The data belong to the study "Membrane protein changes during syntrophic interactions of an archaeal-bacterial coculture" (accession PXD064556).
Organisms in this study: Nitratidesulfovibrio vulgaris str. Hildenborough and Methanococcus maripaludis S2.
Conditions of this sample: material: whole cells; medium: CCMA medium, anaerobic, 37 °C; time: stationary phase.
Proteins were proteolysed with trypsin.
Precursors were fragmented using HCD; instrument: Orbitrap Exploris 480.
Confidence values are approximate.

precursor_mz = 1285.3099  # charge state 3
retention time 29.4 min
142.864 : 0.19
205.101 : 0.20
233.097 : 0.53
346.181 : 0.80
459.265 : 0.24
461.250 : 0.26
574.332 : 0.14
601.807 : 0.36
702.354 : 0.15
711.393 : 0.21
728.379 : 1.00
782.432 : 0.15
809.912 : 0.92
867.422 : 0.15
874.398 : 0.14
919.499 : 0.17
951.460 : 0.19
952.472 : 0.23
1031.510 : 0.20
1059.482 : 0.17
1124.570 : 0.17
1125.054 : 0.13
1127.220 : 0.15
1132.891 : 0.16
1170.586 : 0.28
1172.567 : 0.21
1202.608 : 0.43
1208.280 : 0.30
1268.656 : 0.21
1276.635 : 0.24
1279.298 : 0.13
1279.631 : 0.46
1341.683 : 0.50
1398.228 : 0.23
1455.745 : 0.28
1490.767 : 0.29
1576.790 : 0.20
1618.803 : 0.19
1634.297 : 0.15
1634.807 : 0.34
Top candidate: TMLLQDGDGQILPSHSVSAGLDYPGVGPEHAHLGATGR 98%
Modified residues: none | Chemical formula: C166H261N49O55S | Calculated mass: 3852.8853 Da | Explained intensity: 86% | Cleavages seen: 20 of 37 | Neutral mass: 3852.908 Da | Residues whose order the peaks leave open: T1-M2, G7-D8, G9-Q10, L12-H15, S16-V17, S18-A19, G20-L21, P24-V26, G27-E29, G34-R38
Peak annotations: y5 = 461.250 | y6 = 574.332 | y7 = 711.393 | y8 = 782.432 | y9 = 919.499 | y12 = 1202.608 | y12^2 = 601.807 | y15 = 1455.745 | y15^2 = 728.379 | y16 = 1618.803 | y16^2 = 809.912 | y17^2 = 867.422 | y19^2 = 952.472 | y21^2 = 1031.510 | y23^2 = 1124.570 | y27^2 = 1341.683 | y28^2 = 1398.228 | y30^2 = 1490.767 | y32^2 = 1576.790 | y33^2 = 1634.297 | b2 = 233.097 | b3 = 346.181 | b4 = 459.265 | b6 = 702.354 | b8 = 874.398 | b10 = 1059.482 | b11 = 1172.567 | y26-NH3^2 = 1276.635 | a2 = 205.101 | precursor-H2O^3 = 1279.298 | precursor-NH3^3 = 1279.631 | y33^2 M+1 = 1634.807